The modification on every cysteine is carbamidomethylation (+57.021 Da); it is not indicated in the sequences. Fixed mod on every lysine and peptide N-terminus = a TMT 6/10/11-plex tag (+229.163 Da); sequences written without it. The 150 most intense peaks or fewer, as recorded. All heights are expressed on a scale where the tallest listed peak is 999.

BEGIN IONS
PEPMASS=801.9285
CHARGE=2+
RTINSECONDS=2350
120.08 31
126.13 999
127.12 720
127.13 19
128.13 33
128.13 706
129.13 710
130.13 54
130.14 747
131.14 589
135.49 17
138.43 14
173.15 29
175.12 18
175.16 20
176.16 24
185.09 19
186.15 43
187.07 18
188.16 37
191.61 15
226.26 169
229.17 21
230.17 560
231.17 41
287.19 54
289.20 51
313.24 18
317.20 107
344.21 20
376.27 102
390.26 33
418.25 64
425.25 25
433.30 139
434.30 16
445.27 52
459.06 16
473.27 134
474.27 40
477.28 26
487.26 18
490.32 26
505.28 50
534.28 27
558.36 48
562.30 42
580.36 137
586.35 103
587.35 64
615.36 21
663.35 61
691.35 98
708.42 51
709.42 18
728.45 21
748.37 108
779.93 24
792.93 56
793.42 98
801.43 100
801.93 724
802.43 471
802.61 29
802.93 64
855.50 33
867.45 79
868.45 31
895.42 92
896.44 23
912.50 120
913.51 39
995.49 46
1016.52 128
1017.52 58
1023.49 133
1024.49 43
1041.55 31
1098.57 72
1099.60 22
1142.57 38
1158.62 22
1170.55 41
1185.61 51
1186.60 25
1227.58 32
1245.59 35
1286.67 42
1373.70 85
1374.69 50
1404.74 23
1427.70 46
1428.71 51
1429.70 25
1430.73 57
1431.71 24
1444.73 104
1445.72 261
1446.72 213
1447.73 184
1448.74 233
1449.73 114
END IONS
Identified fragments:
* 376.27 = y1 +K
* 433.30 = y2 +G
* 580.36 = y3 +F
* 708.42 = y4 +Q
* 855.50 = y5 +F
* 912.50 = y6 +G
* 1041.55 = y7 +E
* 1098.57 = y8 +G
* 1185.61 = y9 +S
* 1286.67 = y10 +T
* 317.20 = b1 +S
* 418.25 = b2 +T
* 505.28 = b3 +S
* 562.30 = b4 +G
* 691.35 = b5 +E
* 748.37 = b6 +G
* 895.42 = b7 +F
* 1023.49 = b8 +Q
* 1170.55 = b9 +F
* 1227.58 = b10 +G
* 487.26 = b3-H2O
* 289.20 = a1
* 390.26 = a2
* 477.28 = a3
* 663.35 = a5
* 995.49 = a8
* 792.93 = p-H2O++
* 793.42 = p-NH3++
* 801.93 = p++
* 120.08 = imm F
* 230.17 = cleaved tag
* 126.13 = tag reporter
* 127.12 = tag reporter
* 127.13 = tag reporter
* 128.13 = tag reporter
* 128.13 = tag reporter
* 129.13 = tag reporter
* 130.13 = tag reporter
* 130.14 = tag reporter
* 131.14 = tag reporter
* 231.17 = cleaved tag isotope
* 434.30 = y2 isotope
* 709.42 = y4 isotope
* 802.43 = p++ isotope
* 802.93 = p++ 2nd isotope
* 913.51 = y6 isotope
* 1024.49 = b8 isotope
Candidate peptides:
  STSGEGFQFGK (0.99)
PTMs: only the fixed ones
Chemical formula: C66[13C]8H113N15[15N]2O22
Calculated mass: 1601.8455 Da
Precursor error: -1.9 ppm
Order taken from the database: none

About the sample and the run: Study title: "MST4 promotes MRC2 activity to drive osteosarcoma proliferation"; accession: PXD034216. Species sampled: Homo sapiens. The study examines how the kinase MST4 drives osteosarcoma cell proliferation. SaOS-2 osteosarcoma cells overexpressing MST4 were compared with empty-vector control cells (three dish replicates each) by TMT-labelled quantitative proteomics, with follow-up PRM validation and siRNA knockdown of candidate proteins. The sample: strain: SaOS-2; material: osteosarcoma cells; tmt mix: MST4 overexpression and empty vector control, three replicates each. Proteolytic enzyme: trypsin. Setup: Orbitrap Fusion, HCD.